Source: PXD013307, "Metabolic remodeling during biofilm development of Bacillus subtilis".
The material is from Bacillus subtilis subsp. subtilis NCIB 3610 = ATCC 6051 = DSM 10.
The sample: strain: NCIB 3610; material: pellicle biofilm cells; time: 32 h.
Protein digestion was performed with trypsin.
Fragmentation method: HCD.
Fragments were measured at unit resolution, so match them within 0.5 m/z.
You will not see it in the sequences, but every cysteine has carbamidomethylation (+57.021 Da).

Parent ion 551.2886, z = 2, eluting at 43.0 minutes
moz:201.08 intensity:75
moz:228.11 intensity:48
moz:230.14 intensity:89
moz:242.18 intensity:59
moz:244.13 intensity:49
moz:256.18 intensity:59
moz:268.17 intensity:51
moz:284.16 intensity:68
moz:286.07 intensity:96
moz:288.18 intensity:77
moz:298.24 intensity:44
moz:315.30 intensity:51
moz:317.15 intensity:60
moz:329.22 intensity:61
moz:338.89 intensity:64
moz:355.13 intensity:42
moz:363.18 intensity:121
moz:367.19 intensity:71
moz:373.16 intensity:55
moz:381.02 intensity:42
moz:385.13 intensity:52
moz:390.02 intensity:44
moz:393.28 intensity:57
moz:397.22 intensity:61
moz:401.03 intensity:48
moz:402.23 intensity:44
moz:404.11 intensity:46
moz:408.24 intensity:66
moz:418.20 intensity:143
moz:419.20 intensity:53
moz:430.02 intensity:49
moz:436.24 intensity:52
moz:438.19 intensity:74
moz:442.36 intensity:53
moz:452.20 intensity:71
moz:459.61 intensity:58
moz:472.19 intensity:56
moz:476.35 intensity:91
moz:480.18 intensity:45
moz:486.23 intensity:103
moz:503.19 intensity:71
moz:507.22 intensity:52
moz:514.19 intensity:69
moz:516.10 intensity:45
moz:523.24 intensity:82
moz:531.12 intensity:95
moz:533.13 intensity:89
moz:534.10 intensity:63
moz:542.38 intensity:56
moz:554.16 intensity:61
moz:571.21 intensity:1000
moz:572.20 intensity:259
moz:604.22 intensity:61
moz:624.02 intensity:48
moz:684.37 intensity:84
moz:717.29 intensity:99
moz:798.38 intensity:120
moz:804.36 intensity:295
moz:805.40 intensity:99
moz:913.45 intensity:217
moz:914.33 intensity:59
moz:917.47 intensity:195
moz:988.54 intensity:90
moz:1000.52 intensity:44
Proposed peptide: TSDNIPWLR (prob. 0.99)
Modifications: none | Elemental formula: C49H76N14O15 | Theoretical neutral mass: 1100.5615 Da | Precursor mass error: +1.1 ppm | Explained intensity: 41% | Backbone bonds with an ion: 6 of 8 | Protein: Putative sporulation-specific glycosylase YdhD (ydhD, O05495) | Species: Bacillus subtilis
Fragment matches: 288.18 (y2), 571.21 (y4), 684.37 (y5), 798.38 (y6), 913.45 (y7), 1000.52 (y8), 418.20 (b4), 531.12 (b5), 286.07 (b3-H2O), 401.03 (b4-NH3), 514.19 (b5-NH3), 503.19 (a5), 419.20 (b4 M+1), 572.20 (y4 M+1), 914.33 (y7 M+1)